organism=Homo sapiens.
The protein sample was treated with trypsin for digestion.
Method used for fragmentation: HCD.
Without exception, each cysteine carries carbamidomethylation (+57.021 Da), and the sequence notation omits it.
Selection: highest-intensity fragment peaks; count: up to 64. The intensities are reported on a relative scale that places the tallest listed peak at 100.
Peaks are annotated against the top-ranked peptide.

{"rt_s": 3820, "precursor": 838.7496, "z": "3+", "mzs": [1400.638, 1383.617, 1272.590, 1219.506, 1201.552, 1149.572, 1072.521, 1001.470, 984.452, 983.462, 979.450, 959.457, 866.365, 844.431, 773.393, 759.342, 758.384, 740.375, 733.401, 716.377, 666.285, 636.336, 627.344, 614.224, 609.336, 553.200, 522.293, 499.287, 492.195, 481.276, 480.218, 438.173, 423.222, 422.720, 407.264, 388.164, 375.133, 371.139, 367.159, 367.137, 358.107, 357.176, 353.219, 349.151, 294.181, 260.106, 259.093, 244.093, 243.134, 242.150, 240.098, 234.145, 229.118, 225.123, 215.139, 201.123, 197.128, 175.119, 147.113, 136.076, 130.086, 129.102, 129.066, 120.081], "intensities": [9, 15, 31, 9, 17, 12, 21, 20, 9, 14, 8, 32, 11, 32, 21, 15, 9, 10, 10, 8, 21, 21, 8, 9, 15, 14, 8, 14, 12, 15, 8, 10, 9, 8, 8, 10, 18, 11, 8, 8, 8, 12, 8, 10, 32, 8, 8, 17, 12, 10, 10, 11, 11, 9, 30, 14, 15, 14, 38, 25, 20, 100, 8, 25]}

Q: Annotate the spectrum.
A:
147.113: y1 +K
294.181: y2 +F
407.264: y3 +I
522.293: y4 +D
636.336: y5 +N
773.393: y6 +H
844.431: y7 +A
422.720: y7^2+
959.457: y8 +D
243.134: b2 +EL
499.287: b4 +KQ
627.344: b5 +Q
758.384: b6 +M
1001.470: b8 +QD
129.102: y1-H2O
130.086: y1-NH3
225.123: b2-H2O
353.219: b3-H2O
481.276: b4-H2O
609.336: b5-H2O
740.375: b6-H2O
983.462: b8-H2O
984.452: b8-NH3
215.139: a2
201.123: int(DI-CO)
229.118: int(DI)
242.150: int(IQ)
244.093: int(QD)
260.106: int(QM)
357.176: int(QDI)
367.137: int(HND)
375.133: int(MQD)
388.164: int(QQM)
438.173: int(DAHN)
480.218: int(HNDI)
120.081: imm(F)

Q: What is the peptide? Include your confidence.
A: ELKQQMQDIQAEIDAHNDIFK
Probability correct: 0.99
Runners-up: none found

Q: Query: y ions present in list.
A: y1, y2, y3, y4, y5, y6, y7 and y8.

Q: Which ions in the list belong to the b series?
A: b2, b4, b5, b6 and b8.

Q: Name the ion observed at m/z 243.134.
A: m/z 243.134 is assigned as b2, that is, the first 2 residues (EL), charge 1+.